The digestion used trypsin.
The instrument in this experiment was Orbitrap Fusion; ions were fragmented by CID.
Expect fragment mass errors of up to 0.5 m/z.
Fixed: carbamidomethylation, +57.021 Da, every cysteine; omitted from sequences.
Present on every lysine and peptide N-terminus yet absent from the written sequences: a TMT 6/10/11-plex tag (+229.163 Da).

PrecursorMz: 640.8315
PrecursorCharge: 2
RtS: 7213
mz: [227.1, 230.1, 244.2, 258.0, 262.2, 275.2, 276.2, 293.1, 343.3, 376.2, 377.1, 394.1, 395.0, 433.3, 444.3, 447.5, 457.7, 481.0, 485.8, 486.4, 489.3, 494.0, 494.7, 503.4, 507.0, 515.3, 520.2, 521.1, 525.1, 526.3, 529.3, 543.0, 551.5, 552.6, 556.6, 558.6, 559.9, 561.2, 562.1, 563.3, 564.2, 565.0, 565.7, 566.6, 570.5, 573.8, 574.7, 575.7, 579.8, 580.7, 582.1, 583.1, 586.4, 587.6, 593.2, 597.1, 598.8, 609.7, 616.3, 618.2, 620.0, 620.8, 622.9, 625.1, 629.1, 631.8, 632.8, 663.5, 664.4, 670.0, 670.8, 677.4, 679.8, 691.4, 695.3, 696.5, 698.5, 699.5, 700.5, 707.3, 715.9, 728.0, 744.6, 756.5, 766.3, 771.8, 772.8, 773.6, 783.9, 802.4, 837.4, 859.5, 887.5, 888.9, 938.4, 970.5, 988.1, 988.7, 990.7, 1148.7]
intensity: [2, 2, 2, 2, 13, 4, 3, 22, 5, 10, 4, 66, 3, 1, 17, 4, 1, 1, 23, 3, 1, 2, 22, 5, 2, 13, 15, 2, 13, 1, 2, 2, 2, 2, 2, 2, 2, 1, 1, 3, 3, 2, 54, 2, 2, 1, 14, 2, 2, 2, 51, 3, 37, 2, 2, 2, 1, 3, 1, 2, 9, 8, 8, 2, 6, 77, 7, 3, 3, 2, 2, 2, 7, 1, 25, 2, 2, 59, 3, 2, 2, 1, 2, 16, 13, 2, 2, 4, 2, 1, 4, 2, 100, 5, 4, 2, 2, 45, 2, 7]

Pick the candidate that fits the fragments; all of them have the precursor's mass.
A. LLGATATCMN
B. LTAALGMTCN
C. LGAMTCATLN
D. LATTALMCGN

B, peptide LTAALGMTCN. The number of matched b and y ions is 5 for A, 17 for B, 4 for C and 7 for D.

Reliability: high, 99%
Fragment ions: 887.5 (b7), 631.8 (prec-H2O++), 394.1 (y3), 699.5 (b5), 582.1 (y5), 988.7 (b8), 586.4 (b4), 695.3 (y6), 293.1 (y2), 444.3 (b2), 756.5 (b6), 766.3 (y7), 515.3 (b3), 525.1 (y4), 376.2 (y3-H2O), 1148.7 (b9), 343.3 (b1), 275.2 (y2-H2O), 837.4 (y8), 938.4 (y9), 564.2 (y5-H2O), 700.5 (b5 isotope), 395.0 (y3 isotope), 583.1 (y5 isotope), 970.5 (b8-H2O), 587.6 (b4 isotope), 526.3 (y4 isotope)